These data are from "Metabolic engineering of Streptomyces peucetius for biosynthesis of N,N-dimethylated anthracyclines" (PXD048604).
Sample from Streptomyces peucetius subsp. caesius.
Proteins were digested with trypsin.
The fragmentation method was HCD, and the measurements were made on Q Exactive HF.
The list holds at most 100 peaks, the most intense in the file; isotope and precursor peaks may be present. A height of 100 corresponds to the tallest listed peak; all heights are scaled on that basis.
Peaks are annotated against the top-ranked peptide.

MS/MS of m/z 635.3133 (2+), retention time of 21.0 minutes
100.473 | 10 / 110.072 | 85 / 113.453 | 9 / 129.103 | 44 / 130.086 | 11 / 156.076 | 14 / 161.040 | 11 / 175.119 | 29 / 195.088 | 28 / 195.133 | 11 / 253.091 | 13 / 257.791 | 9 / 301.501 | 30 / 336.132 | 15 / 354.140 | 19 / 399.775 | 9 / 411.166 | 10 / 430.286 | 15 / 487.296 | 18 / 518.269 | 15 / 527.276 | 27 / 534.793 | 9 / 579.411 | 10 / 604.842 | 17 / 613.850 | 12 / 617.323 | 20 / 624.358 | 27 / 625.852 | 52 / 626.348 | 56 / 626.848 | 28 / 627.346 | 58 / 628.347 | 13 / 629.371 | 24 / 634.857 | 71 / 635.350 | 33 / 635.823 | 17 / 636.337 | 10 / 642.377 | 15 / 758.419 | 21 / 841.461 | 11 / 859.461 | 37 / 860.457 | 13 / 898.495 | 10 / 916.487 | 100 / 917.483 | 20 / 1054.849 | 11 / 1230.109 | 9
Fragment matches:
- 175.119: y1 +R
- 487.296: y5
- 629.371: y7 +AA
- 758.419: y8 +E
- 859.461: y9 +T
- 916.487: y10 +G
- 527.276: y11²⁺ +H
- 354.140: b3 +TDH
- 411.166: b4 +G
- 841.461: y9-H2O
- 518.269: y11-H2O²⁺
- 336.132: b3-H2O
- 195.088: internal HG
- 253.091: internal DH
- 110.072: immonium H
- 860.457: y9 iso1
- 917.483: y10 iso1
Candidate peptides:
1. TDHGTEAAGALAR | near certain, 99%
Mods: none
Calculated mass: 1268.6109 Da
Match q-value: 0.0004
Protein: Helix-turn-helix domain-containing protein (OGH68_12710, A0ABY6I5Z3)
Residues: 191-203
Organism: Streptomyces peucetius
Measured neutral mass: 1268.612 Da